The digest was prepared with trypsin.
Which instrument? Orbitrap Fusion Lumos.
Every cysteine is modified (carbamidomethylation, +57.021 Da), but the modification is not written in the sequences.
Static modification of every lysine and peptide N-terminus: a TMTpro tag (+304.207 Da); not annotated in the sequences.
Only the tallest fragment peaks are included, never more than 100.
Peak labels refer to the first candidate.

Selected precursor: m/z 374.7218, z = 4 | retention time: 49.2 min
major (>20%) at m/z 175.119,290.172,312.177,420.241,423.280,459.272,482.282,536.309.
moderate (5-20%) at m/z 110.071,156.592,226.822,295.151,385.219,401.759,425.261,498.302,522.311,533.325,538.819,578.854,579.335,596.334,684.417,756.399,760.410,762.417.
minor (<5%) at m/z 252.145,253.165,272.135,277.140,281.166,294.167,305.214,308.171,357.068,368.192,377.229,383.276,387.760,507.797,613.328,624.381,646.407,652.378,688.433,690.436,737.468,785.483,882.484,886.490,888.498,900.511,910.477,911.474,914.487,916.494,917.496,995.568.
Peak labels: 175.119 -> y1 | 312.177 -> y2 | 156.592 -> y2²⁺ | 425.261 -> y3 | 482.282 -> y4 | 579.335 -> y5 | 290.172 -> y5²⁺ | 538.819 -> y9²⁺ | 420.241 -> b1 | 533.325 -> b2 | 646.407 -> b3 | 401.759 -> b4²⁺ | 459.272 -> b5²⁺ | 507.797 -> b6²⁺ | 536.309 -> b7²⁺ | 294.167 -> y2-H2O | 295.151 -> y2-NH3 | 785.483 -> b4-NH3 | 900.511 -> b5-NH3 | 652.378 -> b9-H2O²⁺ | 272.135 -> int(RD) | 308.171 -> int(GLH) | 383.276 -> int(LLR) | 385.219 -> int(LRD) | 498.302 -> int(LLRD) | 110.071 -> Imm-H | 305.214 -> tag ion
Call: DLLRDPGLHR
Confidence: 99%
Molecular formula: C59[13C]7H111N19[15N]2O18; Precursor mass error: -0.7 ppm; Share of listed intensity explained: 78%; Cleavages seen: 9 of 9; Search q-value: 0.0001; Measured neutral mass: 1494.858 Da